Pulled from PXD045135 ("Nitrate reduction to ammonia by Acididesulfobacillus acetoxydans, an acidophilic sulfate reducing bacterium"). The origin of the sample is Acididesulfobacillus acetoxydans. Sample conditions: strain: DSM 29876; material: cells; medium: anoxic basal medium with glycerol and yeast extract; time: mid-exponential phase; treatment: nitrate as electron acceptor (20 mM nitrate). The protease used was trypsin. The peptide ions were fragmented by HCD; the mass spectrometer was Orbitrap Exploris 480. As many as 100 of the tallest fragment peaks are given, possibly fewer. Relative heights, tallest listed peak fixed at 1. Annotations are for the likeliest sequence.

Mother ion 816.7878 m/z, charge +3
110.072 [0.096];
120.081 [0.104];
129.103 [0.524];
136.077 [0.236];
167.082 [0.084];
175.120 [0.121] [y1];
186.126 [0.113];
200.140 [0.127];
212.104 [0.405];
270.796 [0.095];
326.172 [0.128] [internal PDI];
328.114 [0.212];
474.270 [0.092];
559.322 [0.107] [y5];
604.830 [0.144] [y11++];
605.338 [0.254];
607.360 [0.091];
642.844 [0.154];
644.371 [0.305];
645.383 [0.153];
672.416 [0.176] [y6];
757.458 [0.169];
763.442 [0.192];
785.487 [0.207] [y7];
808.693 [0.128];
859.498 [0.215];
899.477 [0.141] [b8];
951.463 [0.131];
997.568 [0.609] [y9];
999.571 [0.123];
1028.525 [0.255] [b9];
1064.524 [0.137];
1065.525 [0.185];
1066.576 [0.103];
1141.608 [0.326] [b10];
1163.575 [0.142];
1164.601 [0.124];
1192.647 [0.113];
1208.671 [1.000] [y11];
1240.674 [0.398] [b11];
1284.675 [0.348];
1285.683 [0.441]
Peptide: KTGANWQLELVPNPDILAELAR - highly likely, 90%
Mods: none
Molecular formula: C110H178N30O33
Theoretical neutral mass: 2447.3173 Da
Backbone bonds with an ion: 9 of 21
Protein match: Coenzyme A biosynthesis bifunctional protein CoaBC (coaBC, A0A8S0X0Y0)
Protein positions: 291-312
Organism: Acididesulfobacillus acetoxydans